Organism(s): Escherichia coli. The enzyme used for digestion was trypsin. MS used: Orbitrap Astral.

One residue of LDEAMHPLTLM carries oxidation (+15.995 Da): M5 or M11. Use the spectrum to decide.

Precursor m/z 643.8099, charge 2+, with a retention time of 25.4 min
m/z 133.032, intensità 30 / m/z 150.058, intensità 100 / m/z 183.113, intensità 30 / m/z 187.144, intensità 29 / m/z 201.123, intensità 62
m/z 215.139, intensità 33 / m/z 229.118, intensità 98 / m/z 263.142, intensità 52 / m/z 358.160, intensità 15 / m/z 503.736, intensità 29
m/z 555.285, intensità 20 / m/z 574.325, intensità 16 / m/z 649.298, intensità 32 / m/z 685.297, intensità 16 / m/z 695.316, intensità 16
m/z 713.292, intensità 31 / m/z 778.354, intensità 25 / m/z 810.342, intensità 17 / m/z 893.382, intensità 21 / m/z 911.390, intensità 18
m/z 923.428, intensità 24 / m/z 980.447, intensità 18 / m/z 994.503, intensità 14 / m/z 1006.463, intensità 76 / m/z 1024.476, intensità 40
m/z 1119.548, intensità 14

Site: M5. Peptide: LDEAM[+15.9949]HPLTLM. M5 fits y1 at 150.058, y2 at 263.142 and b9 at 1024.476; the alternative, M11, fails to.

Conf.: secure, 98%
Matched peaks: y1 150.06, y2 263.14, y5 574.33, b2 229.12, b3 358.16, b6 713.29, b7 810.34, b8 923.43, b9 1024.48, y9-CH4SO 994.50, b6-CH4SO 649.30, b9-H2O 1006.46, b9-H2O²⁺ 503.74, b10-H2O 1119.55, a2 201.12, a6 685.30, internal-LT-CO 187.14, internal-LT 215.14